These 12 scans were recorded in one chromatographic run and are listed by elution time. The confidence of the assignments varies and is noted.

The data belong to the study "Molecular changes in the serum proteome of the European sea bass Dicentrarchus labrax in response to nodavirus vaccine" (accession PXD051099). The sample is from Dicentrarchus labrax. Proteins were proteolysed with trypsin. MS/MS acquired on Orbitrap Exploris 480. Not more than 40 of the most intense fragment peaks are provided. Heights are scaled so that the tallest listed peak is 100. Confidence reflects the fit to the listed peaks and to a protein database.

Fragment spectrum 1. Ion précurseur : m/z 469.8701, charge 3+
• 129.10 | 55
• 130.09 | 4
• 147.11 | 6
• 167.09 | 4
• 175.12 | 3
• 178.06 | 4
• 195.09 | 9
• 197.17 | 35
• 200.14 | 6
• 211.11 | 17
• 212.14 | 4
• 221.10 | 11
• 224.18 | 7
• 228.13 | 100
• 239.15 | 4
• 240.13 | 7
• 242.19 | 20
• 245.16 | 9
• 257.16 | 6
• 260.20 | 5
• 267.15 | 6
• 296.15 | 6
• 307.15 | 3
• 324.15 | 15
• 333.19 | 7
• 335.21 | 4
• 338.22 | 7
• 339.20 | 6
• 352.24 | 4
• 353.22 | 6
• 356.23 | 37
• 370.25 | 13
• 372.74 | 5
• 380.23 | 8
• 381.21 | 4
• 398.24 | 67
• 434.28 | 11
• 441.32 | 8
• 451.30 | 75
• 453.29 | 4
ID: unassigned

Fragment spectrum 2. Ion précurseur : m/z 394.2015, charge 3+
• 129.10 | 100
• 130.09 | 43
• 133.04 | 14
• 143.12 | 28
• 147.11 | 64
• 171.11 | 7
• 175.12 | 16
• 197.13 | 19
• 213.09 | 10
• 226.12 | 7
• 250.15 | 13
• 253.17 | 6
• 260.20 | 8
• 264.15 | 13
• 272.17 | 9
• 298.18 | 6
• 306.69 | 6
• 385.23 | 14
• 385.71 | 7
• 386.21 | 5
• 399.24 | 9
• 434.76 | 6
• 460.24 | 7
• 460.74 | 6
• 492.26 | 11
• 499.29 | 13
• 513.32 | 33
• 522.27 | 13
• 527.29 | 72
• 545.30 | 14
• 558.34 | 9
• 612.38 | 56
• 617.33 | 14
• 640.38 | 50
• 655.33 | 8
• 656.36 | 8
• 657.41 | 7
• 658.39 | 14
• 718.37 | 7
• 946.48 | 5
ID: HPDIC(+57.02)SAKPR (0.85)
Modified residues: carbamidomethylation on C5 | Formula: C49H81N17O15S | Monoisotopic mass: 1179.5819 Da | Cleavage: one end was not made by the enzyme
Fragment ions: 175.12: y1; 133.04: imm(C(cam)); 522.27: y9²⁺; 272.17: y2; 558.34: y5; 718.37: y6; 946.48: y8

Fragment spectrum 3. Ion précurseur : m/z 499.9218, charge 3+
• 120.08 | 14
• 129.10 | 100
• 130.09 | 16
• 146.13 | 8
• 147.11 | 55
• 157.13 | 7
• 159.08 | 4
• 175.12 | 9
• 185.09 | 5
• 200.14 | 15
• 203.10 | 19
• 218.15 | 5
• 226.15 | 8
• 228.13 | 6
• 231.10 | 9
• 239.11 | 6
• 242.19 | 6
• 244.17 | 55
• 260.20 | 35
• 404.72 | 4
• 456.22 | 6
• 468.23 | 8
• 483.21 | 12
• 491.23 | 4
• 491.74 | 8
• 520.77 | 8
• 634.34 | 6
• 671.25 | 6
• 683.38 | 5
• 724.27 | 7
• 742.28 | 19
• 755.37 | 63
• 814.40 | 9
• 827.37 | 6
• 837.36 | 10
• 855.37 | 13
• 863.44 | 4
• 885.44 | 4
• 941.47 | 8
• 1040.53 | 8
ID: TENIVDEKDVHAK (0.40)
Fragment ions: 129.10: y1-H2O; 147.11: y1; 203.10: a2; 130.09: y1-NH3; 200.14: y2-H2O; 231.10: b2; 1040.53: y9; 941.47: y8; 520.77: y9²⁺; 634.34: y11²⁺; 218.15: y2; 404.72: y7-H2O²⁺

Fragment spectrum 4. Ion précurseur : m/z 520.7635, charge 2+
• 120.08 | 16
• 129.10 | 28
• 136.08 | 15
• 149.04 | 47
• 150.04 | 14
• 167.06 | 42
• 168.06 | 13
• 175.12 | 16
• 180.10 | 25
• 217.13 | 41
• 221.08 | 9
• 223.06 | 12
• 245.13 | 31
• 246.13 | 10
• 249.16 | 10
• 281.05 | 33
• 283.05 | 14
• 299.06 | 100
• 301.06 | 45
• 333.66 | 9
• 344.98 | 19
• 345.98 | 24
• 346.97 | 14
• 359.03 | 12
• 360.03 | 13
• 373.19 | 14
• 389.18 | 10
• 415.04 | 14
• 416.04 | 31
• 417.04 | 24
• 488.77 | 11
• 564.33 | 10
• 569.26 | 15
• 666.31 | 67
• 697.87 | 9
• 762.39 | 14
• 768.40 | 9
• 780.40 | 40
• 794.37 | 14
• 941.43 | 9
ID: LM(+15.99)SEGFKGR (0.65)
Fragment ions: 780.40: y7; 120.08: imm(F); 175.12: y1; 762.39: y7-H2O; 488.77: parent-CH4SO²⁺; 564.33: y5

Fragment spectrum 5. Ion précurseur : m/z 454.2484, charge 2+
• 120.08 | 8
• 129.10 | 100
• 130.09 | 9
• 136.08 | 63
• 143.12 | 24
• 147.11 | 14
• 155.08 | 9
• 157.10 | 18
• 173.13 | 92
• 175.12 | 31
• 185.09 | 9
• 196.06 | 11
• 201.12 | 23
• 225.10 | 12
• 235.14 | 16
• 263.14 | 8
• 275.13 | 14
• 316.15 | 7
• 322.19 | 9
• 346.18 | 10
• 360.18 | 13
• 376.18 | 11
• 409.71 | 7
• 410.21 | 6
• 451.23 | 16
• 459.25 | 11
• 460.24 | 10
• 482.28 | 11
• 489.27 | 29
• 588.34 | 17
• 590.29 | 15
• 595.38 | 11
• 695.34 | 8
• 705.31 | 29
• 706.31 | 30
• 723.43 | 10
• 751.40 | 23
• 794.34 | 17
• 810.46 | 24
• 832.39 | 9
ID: GVYVLNN(+0.98)K (0.75) / GVYVLN(+0.98)NK (0.20)
Too few site-determining ions to place the modification firmly.
Fragment ions for the first candidate: 129.10: a2; 136.08: imm(Y); 489.27: y4; 751.40: y6; 157.10: b2; 588.34: y5; 147.11: y1; 376.18: y3; 130.09: y1-NH3

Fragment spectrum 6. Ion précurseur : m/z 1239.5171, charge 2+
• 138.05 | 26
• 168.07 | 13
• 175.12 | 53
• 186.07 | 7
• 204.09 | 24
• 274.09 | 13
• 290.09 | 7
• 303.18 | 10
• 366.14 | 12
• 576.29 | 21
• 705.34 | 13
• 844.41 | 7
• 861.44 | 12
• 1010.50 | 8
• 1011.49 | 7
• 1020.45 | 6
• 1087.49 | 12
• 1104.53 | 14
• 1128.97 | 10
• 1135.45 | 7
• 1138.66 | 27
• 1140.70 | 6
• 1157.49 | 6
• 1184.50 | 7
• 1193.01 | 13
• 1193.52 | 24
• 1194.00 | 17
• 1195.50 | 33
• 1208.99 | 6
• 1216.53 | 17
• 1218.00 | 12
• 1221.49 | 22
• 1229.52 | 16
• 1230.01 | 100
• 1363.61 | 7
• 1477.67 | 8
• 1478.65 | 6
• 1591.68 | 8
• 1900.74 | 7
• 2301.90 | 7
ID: YGGC(+57.02)MGNQNNFENEREC(+57.02)LQR with an M+2 precursor (0.90)
Modified residues: carbamidomethylation on C4 and carbamidomethylation on C17 | Formula: C98H150N34O36S3 | Monoisotopic mass: 2475.0114 Da
Fragment ions: 1230.01: parent-NH3²⁺; 175.12: y1; 576.29: y4; 1216.53: y9-NH3; 1229.52: parent-H2O²⁺; 1104.53: y8; 705.34: y5; 861.44: y6; 1087.49: y8-NH3; 303.18: y2; 1477.67: y11-NH3; 1591.68: y12-NH3; 1363.61: y10-NH3; 844.41: y6-NH3; 2301.90: b19; 1900.74: b16

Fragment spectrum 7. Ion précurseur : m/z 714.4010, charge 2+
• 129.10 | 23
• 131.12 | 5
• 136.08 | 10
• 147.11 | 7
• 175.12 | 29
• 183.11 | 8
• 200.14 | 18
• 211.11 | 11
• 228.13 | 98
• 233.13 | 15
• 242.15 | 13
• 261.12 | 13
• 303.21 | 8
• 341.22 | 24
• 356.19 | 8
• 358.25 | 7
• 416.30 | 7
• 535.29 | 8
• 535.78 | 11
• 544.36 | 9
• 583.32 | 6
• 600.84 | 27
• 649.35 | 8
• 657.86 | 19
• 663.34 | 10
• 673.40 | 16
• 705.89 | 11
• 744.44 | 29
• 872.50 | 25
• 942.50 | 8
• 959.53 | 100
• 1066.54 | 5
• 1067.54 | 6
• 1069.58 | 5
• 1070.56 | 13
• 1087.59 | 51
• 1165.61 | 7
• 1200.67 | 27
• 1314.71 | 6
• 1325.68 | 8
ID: INLQSQAEQLKR (0.99)
Modified residues: none | Formula: C60H106N20O20 | Monoisotopic mass: 1426.7892 Da | Cleavage: one end was not made by the enzyme
Fragment ions: 959.53: y8; 228.13: b2; 1087.59: y9; 744.44: y6; 175.12: y1; 600.84: y10²⁺; 1200.67: y10; 872.50: y7; 341.22: b3; 657.86: y11²⁺; 200.14: a2; 673.40: y5; 1070.56: y9-NH3; 242.15: int(LQ); 705.89: parent-NH3²⁺; 535.78: y9-NH3²⁺; 211.11: b2-NH3; 544.36: y4; 649.35: y11-NH3²⁺; 942.50: y8-NH3; 303.21: y2; 535.29: y9-H2O²⁺; 356.19: int(NLQ); 416.30: y3; 1314.71: y11; 1069.58: y9-H2O

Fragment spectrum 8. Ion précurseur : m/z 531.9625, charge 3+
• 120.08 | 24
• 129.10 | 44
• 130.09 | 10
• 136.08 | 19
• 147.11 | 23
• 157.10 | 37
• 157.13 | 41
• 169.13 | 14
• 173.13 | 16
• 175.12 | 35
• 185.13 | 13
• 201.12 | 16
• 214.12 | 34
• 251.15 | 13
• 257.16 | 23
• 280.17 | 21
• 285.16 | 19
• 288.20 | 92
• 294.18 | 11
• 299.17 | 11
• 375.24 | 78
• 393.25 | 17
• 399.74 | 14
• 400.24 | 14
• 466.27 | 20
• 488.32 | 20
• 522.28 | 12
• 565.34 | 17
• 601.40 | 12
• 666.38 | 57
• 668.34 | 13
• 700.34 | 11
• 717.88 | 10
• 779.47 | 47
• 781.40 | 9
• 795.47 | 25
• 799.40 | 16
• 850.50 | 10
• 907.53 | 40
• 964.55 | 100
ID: AILHNYSPD(-18.01)LITVR (0.40)
Fragment ions: 375.24: y3; 157.13: a2; 175.12: y1; 795.47: y7; 257.16: y2-NH3; 488.32: y4; 136.08: imm(Y); 799.40: b7; 185.13: b2; 601.40: y5; 781.40: b7-H2O

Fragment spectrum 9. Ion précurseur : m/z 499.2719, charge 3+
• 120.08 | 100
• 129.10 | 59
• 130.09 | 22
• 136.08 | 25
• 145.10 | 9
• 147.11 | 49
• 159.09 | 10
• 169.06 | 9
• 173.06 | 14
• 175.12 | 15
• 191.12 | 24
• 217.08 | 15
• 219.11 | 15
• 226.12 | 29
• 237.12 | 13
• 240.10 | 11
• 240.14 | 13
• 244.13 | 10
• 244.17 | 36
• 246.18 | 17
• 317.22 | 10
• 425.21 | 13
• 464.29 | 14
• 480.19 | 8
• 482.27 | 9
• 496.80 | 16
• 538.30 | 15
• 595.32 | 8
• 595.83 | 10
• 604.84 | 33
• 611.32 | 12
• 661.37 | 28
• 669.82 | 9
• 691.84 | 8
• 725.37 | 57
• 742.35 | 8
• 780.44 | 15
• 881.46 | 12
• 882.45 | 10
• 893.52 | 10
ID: EGVSEVLNKLYSR with an M+2 precursor (0.99)
Modified residues: none | Formula: C65H108N18O22 | Monoisotopic mass: 1492.7886 Da
Fragment ions: 604.84: y10²⁺; 136.08: imm(Y); 496.80: y8²⁺; 538.30: y4; 175.12: y1; 780.44: y6; 425.21: y3; 893.52: y7; 595.83: y10-H2O²⁺; 169.06: b2-H2O

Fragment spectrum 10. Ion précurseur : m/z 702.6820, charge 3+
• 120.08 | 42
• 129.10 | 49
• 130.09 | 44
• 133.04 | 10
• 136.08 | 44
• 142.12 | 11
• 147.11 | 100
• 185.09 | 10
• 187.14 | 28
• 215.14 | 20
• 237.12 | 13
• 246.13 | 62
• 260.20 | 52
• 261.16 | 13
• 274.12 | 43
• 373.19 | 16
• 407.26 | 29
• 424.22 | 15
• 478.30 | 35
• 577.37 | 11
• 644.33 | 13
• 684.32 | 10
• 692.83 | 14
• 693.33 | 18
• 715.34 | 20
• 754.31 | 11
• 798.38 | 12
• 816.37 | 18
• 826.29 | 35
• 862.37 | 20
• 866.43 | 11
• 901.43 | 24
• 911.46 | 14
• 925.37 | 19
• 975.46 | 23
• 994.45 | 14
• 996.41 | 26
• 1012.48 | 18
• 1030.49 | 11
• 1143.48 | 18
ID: ITPSLSSTNEVLM(+15.99)YQYNK with an M+2 precursor (0.90)
Modified residues: oxidation on M13 | Formula: C92H146N22O32S | Monoisotopic mass: 2103.0194 Da
Fragment ions: 147.11: y1; 129.10: y1-H2O; 130.09: y1-NH3; 136.08: imm(Y); 187.14: a2; 975.46: y7; 715.34: y5; 215.14: b2; 862.37: y6; 424.22: y3; 911.46: y7-CH4SO; 261.16: y2; 798.38: y6-CH4SO; 1030.49: b10

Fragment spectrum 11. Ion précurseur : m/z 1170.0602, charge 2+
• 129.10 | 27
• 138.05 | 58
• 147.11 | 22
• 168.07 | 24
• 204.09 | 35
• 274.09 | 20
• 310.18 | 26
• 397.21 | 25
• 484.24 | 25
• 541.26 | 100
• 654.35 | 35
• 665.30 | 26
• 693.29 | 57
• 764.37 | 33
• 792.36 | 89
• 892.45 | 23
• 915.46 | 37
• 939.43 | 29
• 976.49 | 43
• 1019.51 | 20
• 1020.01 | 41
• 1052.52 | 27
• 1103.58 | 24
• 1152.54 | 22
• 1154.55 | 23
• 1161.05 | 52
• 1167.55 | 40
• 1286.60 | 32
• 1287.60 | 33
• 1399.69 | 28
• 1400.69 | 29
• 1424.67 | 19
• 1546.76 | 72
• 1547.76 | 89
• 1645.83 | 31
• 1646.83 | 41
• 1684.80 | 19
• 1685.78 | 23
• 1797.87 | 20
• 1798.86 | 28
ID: GQDSPAHVFLDQQGGFIGSSYK with an M+1 precursor (0.99)
Modified residues: none | Formula: C104H152N28O34 | Monoisotopic mass: 2337.1026 Da
Fragment ions: 541.26: y5; 1547.76: y14+i; 792.36: b8; 1546.76: y14; 693.29: b7; 1161.05: parent-NH3²⁺; 1646.83: y15+i; 1167.55: b11; 915.46: y9; 654.35: y6; 1287.60: y12+i; 764.37: a8; 1286.60: y12; 1645.83: y15; 939.43: b9; 1400.69: y13+i; 1798.86: b17+i; 1399.69: y13; 129.10: y1-H2O; 1052.52: b10; 310.18: y2; 665.30: a7; 397.21: y3; 484.24: y4; 1154.55: y11-NH3; 147.11: y1; 1019.51: y19²⁺; 1797.87: b17

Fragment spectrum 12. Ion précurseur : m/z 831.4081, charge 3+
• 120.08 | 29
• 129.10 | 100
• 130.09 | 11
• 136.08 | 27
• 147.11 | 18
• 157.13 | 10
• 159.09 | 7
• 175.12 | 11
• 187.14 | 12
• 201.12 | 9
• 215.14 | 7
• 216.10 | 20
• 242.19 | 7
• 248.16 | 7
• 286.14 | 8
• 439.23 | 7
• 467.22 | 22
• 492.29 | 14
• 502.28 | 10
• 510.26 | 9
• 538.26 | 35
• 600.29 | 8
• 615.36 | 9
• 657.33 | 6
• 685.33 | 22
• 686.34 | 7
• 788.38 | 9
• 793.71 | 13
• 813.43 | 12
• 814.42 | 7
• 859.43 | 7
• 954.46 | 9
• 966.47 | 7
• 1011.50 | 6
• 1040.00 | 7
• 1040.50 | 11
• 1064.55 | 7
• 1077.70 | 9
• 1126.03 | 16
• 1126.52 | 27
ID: IKDDIDISTGLGDEILTYPFTK + a calcium ion in place of two protons (+37.947 Da) (site open) (0.40)
Fragment ions: 129.10: y1-H2O; 120.08: imm(F); 136.08: imm(Y); 1126.52: y20²⁺+i; 147.11: y1; 1126.03: y20²⁺; 492.29: y4; 793.71: y21³⁺; 813.43: b7; 1040.50: b19-H2O²⁺; 130.09: y1-NH3; 954.46: y17²⁺; 788.38: y14-NH3²⁺; 242.19: b2; 248.16: y2